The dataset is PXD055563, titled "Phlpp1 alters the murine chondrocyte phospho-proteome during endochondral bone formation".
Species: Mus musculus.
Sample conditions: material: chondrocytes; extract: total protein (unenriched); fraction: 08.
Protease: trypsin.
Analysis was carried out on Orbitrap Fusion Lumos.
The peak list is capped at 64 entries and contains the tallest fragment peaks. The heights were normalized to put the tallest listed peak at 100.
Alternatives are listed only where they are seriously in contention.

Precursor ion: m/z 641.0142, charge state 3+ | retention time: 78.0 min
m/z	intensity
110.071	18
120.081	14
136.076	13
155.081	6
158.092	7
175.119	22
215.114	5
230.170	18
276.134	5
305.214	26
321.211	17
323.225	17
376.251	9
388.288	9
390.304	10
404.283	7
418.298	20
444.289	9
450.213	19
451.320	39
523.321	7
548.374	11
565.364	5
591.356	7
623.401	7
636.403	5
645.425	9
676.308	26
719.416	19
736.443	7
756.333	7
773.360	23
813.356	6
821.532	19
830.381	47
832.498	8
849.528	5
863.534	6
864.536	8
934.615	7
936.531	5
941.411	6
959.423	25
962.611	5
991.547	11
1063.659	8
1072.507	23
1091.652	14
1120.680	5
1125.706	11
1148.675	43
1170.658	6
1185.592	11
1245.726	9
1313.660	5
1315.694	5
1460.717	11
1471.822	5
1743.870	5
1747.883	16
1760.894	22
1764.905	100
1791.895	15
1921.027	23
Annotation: y8 830.38, b7 1148.68, tag ion 305.21, y6 676.31, y9 959.42, y10 1072.51, precursor 1921.03, y7 773.36, y1 175.12, y4 450.21, a4 821.53, b3-NH3 719.42, b6 1091.65, Imm-F 120.08, y13 1460.72, y11 1185.59, b8 1245.73, b4-NH3 832.50, a6 1063.66, y1-NH3 158.09, a5 934.62, b2-NH3 591.36, b3 736.44, y7-NH3 756.33, y8-NH3 813.36, y9-H2O 941.41, int. GP 155.08, y2-NH3 215.11, a7 1120.68, y12 1313.66, b5 962.61, b4 849.53, int. FQ 276.13, b10 1471.82
Call: (+304.21)-RFQILEGPPESMGR
Conf.: 0.99
Mods: a TMTpro tag on the N-terminus
Elemental formula: C78[13C]7H138N22[15N]2O24S
Theoretical neutral mass: 1920.0212 Da
Precursor mass error: -0.2 ppm
Intensity explained: 52%
Cleavages seen: 10 of 13
Protein match: Rab GDP dissociation inhibitor alpha (Gdi1, P50396)
Position in protein: 55-68
Observed mass: 1920.021 Da
Order not shown by the fragments: P9-E10, S11-G13